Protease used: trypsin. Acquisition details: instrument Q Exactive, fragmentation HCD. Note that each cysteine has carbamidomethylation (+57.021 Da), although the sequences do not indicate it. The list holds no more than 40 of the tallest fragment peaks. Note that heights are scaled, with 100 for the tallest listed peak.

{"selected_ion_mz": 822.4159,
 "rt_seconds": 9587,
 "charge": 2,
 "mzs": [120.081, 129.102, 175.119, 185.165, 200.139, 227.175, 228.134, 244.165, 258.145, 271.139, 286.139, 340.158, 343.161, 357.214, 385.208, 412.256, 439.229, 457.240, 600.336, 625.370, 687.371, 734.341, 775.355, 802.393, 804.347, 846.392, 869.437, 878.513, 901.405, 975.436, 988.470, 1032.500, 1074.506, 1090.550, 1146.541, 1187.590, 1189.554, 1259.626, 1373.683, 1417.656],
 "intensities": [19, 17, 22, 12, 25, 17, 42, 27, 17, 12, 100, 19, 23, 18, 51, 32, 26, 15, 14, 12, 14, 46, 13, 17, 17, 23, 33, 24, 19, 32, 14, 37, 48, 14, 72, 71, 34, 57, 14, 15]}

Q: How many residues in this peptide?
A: Its length is 15 residues.

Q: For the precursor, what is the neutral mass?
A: The calculation (m/z − 1.00728) × 2 returns 1642.817 Da.

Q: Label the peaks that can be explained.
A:
175.119  y(1) +R
775.355  y(6)
846.392  y(7) +A
975.436  y(8) +E
1074.506  y(9) +V
1187.590  y(10) +I
1373.683  y(12) +SV
271.139  b(3) +AAQ
457.240  b(5) +SV
340.158  b(4)-H2O
439.229  b(5)-H2O

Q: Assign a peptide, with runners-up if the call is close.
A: AAQSVIVEAEQEVDR (secure)

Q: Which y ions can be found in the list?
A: y1, y6, y7, y8, y9, y10 and y12.